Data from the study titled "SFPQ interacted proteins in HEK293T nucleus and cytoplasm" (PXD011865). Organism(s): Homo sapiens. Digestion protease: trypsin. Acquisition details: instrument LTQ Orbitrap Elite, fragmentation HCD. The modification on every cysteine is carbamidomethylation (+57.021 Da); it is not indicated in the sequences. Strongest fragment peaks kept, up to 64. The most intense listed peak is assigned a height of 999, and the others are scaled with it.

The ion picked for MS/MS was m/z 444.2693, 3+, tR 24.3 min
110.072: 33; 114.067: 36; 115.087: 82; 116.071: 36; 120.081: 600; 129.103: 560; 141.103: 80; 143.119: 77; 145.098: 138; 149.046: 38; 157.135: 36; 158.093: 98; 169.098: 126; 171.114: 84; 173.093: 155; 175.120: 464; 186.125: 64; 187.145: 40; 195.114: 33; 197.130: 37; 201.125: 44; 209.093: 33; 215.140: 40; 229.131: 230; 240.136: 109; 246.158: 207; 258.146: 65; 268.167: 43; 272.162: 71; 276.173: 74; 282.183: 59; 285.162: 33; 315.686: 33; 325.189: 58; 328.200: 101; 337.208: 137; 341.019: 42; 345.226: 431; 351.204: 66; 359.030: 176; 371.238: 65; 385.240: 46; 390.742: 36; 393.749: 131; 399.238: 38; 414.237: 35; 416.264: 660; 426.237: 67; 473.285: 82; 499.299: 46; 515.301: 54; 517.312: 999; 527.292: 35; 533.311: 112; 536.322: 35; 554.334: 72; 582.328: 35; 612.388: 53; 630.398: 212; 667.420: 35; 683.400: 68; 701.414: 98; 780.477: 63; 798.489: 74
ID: FKKEPALTAVAR
Confidence: 98%
Modified residues: none | Molecular formula: C61H103N17O16 | Theoretical neutral mass: 1329.7769 Da | Intensity explained: 72% | Cleavages seen: 9 of 11 | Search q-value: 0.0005 | Protein match: Isoform 2 of Interferon regulatory factor 2-binding protein 2 (IRF2BP2, Q7Z5L9-2) | Residues: 325-336 | Measured neutral mass: 1329.786 Da | Residues whose order the peaks leave open: F1-K2, K3-E4
Fragment annotation: 175.120 y1; 246.158 y2; 345.226 y3; 416.264 y4; 517.312 y5; 630.398 y6; 798.489 y8; 276.173 b2; 533.311 b4; 315.686 b5^2; 351.204 b6^2; 158.093 y1-NH3; 229.131 y2-NH3; 328.200 y3-NH3; 399.238 y4-NH3; 499.299 y5-H2O; 612.388 y6-H2O; 780.477 y8-H2O; 390.742 y8-H2O^2; 515.301 b4-H2O; 141.103 PA-CO internal; 143.119 AV-CO internal; 145.098 TA-CO internal; 169.098 PA internal; 171.114 AV internal; 173.093 TA internal; 187.145 LT-CO internal; 197.130 LT-H2O internal; 215.140 LT internal; 240.136 KE-H2O internal; 258.146 KE internal; 272.162 TAV internal; 282.183 PAL internal; 426.237 KEPA internal; 120.081 Imm-F